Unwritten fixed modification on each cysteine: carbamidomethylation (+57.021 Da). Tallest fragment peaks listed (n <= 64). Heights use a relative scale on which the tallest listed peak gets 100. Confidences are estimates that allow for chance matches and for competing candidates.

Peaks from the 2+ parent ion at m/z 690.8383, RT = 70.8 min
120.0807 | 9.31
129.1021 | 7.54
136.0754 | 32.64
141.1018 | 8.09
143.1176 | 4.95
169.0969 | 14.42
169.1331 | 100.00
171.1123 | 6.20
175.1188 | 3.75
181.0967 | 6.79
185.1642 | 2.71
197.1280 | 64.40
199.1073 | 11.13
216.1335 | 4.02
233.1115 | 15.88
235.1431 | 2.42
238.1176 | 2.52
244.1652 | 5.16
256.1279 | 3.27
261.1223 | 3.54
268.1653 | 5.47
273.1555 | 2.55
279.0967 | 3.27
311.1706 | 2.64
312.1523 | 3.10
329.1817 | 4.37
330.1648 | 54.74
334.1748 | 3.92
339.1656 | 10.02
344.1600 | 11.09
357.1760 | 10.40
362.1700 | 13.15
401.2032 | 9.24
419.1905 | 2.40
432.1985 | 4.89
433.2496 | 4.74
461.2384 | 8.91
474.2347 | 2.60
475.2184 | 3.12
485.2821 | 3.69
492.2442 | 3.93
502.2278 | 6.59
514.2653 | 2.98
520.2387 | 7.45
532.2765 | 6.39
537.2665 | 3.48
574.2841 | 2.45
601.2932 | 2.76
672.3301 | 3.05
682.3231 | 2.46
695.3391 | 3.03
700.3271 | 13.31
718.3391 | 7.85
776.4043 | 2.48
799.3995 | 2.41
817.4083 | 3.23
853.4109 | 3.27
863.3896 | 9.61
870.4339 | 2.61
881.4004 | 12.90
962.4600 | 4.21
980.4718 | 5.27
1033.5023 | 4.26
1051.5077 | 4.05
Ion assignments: 136.0754 is imm(Y), 233.1115 is y2, 238.1176 is internal PTG-H2O, 256.1279 is internal PTG, 261.1223 is b2, 268.1653 is internal VAP, 312.1523 is y3-H2O, 330.1648 is y3, 334.1748 is a3, 344.1600 is b3-H2O, 357.1760 is internal PTGT, 362.1700 is b3, 401.2032 is y4, 419.1905 is b4, 461.2384 is internal PTYV, 492.2442 is a5, 502.2278 is b5-H2O, 520.2387 is b5, 532.2765 is internal PTYVA, 682.3231 is prec-NH3 2+, 700.3271 is b7-H2O, 718.3391 is b7, 853.4109 is a8, 863.3896 is b8-H2O, 881.4004 is b8, 962.4600 is b9-H2O, 980.4718 is b9, 1033.5023 is b10-H2O, 1051.5077 is b10
Proposed peptides:
1) YPTGTPTYVAPVD (confident)
Mods: none; Intensity explained: 46%; Bonds covered: 9 of 12; Neutral mass: 1379.662 Da

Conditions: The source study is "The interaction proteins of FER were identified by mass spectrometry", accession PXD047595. Species sampled: Arabidopsis thaliana. Conditions of this sample: genotype: FER-GFP transgenic; treatment: FER-GFP pull-down. Cleaved with trypsin. Measured on Q Exactive Plus (HCD).